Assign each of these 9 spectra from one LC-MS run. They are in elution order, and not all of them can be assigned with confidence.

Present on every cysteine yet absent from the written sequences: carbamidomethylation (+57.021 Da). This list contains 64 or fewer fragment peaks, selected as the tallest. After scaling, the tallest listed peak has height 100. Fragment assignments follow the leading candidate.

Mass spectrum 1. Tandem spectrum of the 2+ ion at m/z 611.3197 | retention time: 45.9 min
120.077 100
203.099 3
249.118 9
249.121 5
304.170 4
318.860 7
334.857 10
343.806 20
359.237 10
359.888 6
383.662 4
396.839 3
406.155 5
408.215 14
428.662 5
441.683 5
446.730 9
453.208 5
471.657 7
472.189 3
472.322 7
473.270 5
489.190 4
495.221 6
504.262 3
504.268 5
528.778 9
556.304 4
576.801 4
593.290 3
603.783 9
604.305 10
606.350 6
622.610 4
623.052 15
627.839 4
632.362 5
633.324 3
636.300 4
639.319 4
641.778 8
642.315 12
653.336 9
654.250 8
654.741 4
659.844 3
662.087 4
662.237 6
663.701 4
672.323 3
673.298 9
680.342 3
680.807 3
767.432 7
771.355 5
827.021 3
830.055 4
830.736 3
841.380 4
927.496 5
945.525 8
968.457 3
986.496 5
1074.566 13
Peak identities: y4+ (504.27), y5+ +K (632.36), y8+ +EAL (945.53), y8++ (473.27), y9+ +E (1074.57), b3+ +FEE (406.16), y9-H2O++ (528.78), a2+ (249.12)
Putative IDs: {"FEEALKDIEK": "probable"}
Residues the ladder does not order: A4-L5, D7-K10

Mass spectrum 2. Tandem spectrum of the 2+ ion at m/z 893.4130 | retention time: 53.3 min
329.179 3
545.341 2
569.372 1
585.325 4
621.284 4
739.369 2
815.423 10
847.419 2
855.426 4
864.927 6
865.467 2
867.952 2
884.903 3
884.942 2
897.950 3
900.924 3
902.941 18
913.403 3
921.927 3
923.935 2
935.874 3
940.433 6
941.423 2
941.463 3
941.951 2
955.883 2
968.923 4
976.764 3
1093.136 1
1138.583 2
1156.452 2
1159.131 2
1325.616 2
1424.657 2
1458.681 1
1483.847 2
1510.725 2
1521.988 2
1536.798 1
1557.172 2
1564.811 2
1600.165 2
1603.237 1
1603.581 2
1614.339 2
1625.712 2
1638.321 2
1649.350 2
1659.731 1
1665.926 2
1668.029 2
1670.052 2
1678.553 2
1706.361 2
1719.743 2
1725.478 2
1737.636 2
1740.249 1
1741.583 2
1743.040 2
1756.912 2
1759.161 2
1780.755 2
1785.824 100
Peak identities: y9+ (1138.58), precursor-NH3++ (884.90)
Putative IDs: {"M[Oxidation]EEELLISEEEYQK": "uncertain"}

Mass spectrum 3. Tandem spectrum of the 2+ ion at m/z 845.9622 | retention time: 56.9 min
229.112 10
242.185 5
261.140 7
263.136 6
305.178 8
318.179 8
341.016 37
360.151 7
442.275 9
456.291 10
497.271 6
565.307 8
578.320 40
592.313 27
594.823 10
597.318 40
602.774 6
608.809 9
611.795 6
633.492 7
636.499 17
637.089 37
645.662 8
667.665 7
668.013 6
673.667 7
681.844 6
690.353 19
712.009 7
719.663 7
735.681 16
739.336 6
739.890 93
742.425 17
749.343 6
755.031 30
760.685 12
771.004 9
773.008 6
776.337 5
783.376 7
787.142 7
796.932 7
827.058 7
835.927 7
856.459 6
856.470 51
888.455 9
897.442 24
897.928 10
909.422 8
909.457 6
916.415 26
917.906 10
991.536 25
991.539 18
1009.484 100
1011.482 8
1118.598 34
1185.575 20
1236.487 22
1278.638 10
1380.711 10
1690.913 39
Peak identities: y8+ (1009.48), y11++ +EIK (690.35), y12++ +V (739.89), y11-NH3++ (681.84), precursor+ (1690.91)
Putative IDs: {"VLVEIKPNYTIMDR": "uncertain"}

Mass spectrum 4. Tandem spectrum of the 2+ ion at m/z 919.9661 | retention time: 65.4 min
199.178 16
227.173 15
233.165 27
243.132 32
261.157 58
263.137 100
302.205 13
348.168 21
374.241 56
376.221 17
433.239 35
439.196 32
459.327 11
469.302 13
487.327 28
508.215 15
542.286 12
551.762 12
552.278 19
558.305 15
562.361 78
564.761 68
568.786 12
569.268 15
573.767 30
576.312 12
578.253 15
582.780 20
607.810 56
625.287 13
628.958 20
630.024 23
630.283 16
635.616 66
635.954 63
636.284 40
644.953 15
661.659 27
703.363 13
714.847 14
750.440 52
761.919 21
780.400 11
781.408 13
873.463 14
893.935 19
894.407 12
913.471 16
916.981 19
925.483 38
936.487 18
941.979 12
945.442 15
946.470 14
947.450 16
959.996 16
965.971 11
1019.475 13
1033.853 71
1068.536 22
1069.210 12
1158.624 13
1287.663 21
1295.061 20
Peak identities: y3+ +TQK (376.22), y4+ +G (433.24), y10+ (1158.62), y11+ +E (1287.66), b4+ (439.20), b5+ +I (552.28), b9-NH3+ (1019.48)
Putative IDs: {"[Gln->pyro-Glu]-QAQQIENQIEQIGTQK": "probable"}
Residues the ladder does not order: Q1-Q4, N7-I12, T14-K16

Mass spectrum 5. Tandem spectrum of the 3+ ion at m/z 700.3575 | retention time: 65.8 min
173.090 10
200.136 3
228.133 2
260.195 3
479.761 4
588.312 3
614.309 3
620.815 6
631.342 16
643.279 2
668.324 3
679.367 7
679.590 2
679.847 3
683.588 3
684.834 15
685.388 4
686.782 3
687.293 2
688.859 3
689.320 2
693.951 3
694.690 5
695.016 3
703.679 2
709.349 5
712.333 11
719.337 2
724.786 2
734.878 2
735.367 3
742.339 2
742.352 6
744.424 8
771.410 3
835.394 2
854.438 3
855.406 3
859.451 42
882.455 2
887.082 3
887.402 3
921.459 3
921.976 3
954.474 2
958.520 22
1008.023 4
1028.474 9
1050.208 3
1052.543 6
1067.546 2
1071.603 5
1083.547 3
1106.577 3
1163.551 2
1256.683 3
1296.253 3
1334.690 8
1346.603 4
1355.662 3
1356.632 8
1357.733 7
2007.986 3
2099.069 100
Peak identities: y2+ +IK (260.20), y6+ (631.34), y7+ +L (744.42), y8+ +D (859.45), y9+ +V (958.52), y9++ (479.76), y10+ +L (1071.60), y12+ +GQ (1256.68), y13+ +T (1357.73), y13++ (679.37), b6+ (643.28), b7+ +V (742.34), b10+ +TGQ (1028.47), b13+ +LVD (1355.66), y6-NH3+ (614.31), precursor-NH3+++ (694.69), precursor+ (2099.07)
Putative IDs: {"LDEGPMVTGQLVDLGNAEIK": "probable"}
Residues the ladder does not order: L1-M6, G9-Q10, G15-E18, I19-K20

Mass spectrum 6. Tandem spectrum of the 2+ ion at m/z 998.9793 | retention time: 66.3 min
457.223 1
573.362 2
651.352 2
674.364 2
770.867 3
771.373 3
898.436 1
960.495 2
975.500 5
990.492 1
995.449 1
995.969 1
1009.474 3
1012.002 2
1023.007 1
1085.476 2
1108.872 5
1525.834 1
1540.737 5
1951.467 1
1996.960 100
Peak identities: y13+ (1540.74), y13++ (770.87), b4+ (457.22), precursor+ (1996.96), y13++ isotope (771.37)
Putative IDs: {"VEDLPFNESEFDVVTTR": "uncertain"}

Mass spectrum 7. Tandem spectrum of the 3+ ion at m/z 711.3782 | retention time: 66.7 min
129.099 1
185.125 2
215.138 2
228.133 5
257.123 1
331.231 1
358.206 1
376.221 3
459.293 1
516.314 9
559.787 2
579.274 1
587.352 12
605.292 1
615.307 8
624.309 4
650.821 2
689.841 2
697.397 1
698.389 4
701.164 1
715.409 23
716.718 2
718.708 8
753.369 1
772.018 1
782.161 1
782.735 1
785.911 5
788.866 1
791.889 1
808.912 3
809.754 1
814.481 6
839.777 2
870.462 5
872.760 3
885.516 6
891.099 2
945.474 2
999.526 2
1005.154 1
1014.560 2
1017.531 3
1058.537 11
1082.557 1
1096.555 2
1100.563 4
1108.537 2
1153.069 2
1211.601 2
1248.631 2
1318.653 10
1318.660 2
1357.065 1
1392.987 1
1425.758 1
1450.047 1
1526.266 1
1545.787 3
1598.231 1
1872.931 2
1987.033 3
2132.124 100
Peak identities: y3+ +ALK (331.23), y5+ +GA (459.29), y6+ +G (516.31), y7+ +A (587.35), y8+ +Q (715.41), y8++ (358.21), y9+ +V (814.48), y10+ +A (885.52), y11+ +E (1014.56), b8+ (870.46), b9+ +F (1017.53), b10++ +T (559.79), b11++ +E (624.31), b12+ +A (1318.65), b14+ +VQ (1545.79), b15++ +A (808.91), b19+ (1872.93), y8-NH3+ (698.39), b7-H2O+ (753.37), b9-H2O+ (999.53), b10-H2O+ (1100.56), b11-H2O++ (615.31), b12-H2O++ (650.82), a2+ (215.14), precursor+ (2132.12), int(QAG) (257.12)
Putative IDs: {"ELGIKDDVFTEAVQAGGAALK": "secure"}
Residues the ladder does not order: E1-V8, G17-A18, L20-K21

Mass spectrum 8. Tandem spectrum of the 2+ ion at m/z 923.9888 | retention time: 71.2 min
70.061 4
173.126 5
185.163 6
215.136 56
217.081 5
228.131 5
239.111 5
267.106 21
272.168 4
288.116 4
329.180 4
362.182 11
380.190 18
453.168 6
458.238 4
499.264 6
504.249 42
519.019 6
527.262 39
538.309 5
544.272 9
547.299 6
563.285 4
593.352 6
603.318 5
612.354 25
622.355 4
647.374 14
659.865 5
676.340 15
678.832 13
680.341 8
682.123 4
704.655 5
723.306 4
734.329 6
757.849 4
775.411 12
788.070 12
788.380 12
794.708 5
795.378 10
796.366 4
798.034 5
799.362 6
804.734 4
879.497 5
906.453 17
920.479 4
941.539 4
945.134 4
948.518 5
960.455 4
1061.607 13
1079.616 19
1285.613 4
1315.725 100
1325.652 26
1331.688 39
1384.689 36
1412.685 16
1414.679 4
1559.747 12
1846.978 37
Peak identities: y2+ +PR (272.17), y4+ +QF (547.30), y5+ +E (676.34), y6+ +V (775.41), y7+ +M (906.45), b10+ (941.54), a2+ (185.16), precursor+ (1846.98)
Putative IDs: {"VISEALSAAVMVEQFPR": "probable"}
Residues the ladder does not order: V1-V10, Q14-F15, P16-R17

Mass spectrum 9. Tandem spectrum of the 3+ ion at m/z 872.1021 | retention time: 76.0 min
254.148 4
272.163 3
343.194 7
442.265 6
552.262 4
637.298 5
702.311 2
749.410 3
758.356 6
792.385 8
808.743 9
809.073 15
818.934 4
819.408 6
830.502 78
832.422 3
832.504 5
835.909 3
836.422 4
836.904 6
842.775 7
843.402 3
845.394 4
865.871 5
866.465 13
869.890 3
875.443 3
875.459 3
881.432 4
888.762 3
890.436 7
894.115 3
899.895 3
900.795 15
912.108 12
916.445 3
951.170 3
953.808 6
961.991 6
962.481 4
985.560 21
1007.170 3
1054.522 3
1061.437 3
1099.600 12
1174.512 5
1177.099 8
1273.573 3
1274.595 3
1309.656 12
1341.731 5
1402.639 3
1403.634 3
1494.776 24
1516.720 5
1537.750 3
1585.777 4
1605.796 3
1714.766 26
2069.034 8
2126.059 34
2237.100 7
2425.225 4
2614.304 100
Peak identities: y9+ (985.56), y10+ +N (1099.60), y12+ +EI (1341.73), b8+ (1061.44), b9+ +L (1174.51), b10+ +V (1273.57), b11+ +E (1402.64), y18-H2O+ (2069.03), precursor+ (2614.30), b11+ isotope (1403.63)
Putative IDs: {"IWVEEDCELVEINPLVITEEGK": "probable"}
Residues the ladder does not order: I1-E8, P14-K22

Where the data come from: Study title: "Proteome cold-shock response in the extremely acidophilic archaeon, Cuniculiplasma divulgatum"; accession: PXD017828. The sample is from Cuniculiplasma divulgatum. Recorded for this sample: strain: S5 (JCM 30642T); material: cells; medium: modified DSMZ medium 88. Cleavage enzyme: trypsin.